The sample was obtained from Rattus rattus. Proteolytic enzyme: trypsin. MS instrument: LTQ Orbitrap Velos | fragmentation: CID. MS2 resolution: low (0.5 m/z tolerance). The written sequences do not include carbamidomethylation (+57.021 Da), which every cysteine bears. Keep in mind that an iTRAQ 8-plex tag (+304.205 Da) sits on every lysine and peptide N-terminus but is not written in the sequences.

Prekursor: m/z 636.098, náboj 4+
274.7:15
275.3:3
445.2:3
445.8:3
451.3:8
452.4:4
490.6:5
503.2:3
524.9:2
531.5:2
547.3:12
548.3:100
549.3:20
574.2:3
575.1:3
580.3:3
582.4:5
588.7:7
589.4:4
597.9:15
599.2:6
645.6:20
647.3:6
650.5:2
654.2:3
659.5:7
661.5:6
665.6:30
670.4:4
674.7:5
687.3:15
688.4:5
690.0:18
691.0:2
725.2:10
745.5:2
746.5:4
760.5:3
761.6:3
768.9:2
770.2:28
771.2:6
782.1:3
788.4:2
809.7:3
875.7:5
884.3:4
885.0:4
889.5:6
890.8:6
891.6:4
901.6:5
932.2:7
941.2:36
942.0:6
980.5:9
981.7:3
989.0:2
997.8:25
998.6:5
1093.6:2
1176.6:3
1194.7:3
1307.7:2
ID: FLDGNELTLADCNLLPK (secure)
Modified residues: only the fixed ones; Bonds covered: 8 of 16; Order taken from the database: F1-E6, D11-L14
Explained peaks:
m/z 451.3: y1+
m/z 548.3: y2+
m/z 274.7: y2++
m/z 661.5: y3+
m/z 725.2: y10++
m/z 980.5: b6+
m/z 1093.6: b7+
m/z 1194.7: b8+
m/z 597.9: b8++
m/z 1307.7: b9+
m/z 690.0: b10++
m/z 941.2: b14++
m/z 997.8: b15++
m/z 665.6: y9-H2O++
m/z 1176.6: b8-H2O+
m/z 645.6: b9-H2O++
m/z 547.3: b2-H2O+ or b7++
m/z 549.3: y2+ M+1
m/z 981.7: b6+ M+1